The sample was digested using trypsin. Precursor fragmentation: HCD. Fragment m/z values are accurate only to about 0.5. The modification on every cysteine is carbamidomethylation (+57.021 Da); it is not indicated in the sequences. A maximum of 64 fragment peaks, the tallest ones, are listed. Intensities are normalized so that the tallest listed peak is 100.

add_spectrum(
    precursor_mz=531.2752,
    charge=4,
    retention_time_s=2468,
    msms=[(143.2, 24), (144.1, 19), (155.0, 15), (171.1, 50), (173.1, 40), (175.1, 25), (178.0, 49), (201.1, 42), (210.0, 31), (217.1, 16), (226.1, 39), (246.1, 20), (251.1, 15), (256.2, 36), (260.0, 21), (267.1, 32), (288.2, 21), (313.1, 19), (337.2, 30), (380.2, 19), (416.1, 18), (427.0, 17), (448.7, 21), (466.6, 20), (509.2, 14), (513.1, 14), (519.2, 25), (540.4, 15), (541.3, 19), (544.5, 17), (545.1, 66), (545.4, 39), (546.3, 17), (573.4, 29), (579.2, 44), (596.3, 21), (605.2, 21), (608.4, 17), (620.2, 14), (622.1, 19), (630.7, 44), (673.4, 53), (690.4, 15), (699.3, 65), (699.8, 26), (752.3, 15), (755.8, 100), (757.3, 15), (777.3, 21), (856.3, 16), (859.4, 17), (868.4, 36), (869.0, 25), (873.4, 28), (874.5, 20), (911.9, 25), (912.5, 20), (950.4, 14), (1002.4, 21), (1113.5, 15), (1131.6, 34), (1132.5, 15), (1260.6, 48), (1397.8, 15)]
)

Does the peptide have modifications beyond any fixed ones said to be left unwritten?
The answer is no.

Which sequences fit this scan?
VAESPQLHEEESLKEQLR [very high, 99%]

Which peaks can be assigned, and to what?
y12^2 at 755.8, y4 at 545.1, y11^2 at 699.3, y5 at 673.4, b2 at 171.1, y10 at 1260.6, y10^2 at 630.7, y14^2 at 868.4, y9 at 1131.6, y5^2 at 337.2, y7 at 873.4, y1 at 175.1, y15^2 at 911.9, a2 at 143.2, y2 at 288.2, y11^3 at 466.6, y7+i at 874.5, y3 at 416.1, y15^3 at 608.4, y14-18^2 at 859.4, y11-18^2 at 690.4, y9+i at 1132.5, y11 at 1397.8

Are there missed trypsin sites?
Count: 1. Location: after K14.

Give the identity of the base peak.
Ion y12^2 is the peak at m/z 755.8: the last 12 residues (LHEEESLKEQLR), charge 2+.

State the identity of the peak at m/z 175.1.
m/z 175.1 represents y1, namely the last residue (R), charge 1+.

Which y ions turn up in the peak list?
y1, y2, y3, y4, y5, y7, y9, y10, y11, y12, y14 and y15.